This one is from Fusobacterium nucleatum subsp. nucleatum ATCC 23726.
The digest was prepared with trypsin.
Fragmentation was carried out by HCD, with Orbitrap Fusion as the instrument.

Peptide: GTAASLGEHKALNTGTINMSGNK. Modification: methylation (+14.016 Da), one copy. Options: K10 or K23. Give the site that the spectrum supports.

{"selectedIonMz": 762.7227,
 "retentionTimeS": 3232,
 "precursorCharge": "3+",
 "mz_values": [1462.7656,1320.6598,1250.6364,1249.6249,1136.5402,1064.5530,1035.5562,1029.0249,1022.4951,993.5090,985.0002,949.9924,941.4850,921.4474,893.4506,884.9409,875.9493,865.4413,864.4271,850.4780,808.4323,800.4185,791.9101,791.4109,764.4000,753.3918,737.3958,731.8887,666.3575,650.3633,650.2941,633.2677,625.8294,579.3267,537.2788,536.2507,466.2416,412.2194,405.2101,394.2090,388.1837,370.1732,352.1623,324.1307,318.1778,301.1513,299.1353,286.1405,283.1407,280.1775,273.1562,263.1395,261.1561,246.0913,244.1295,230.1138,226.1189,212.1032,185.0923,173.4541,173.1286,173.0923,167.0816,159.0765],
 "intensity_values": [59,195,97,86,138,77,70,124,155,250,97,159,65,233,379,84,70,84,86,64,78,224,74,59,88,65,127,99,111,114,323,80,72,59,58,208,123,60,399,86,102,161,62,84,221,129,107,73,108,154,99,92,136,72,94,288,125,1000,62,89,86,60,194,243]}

A fit to y4 at 405.2101, y6 at 650.2941 and y9 at 921.4474 is obtained with K10 and not with K23. The peptide is GTAASLGEHK(me)ALNTGTINMSGNK; the site is K10.

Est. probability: 90%
Peaks accounted for:
  159.08 b2
  173.09 internal TA
  212.10 b3-18
  230.11 b3
  244.13 y2-17
  246.09 internal NM
  261.16 y2
  273.16 a4
  280.18 internal HK(me)
  283.14 b4-18
  301.15 b4
  318.18 y3
  324.13 internal GEH
  370.17 b5-18
  388.18 b5
  405.21 y4
  466.24 internal GEHK(me)
  536.25 y5
  633.27 y6-17
  650.29 y6
  731.89 y14^2+
  753.39 b16-18^2+
  791.41 y15-18^2+
  791.91 y15-17^2+
  800.42 y15^2+
  864.43 y8
  884.94 y17-17^2+
  893.45 y17^2+
  921.45 y9
  941.49 b19^2+
  949.99 y18^2+
  985.00 b20^2+
  993.51 y19^2+
  1022.50 y10
  1029.02 y20^2+
  1064.55 y21^2+
  1136.54 y11
  1249.62 y12
  1250.64 y12 13C
  1320.66 y13
  1462.77 y14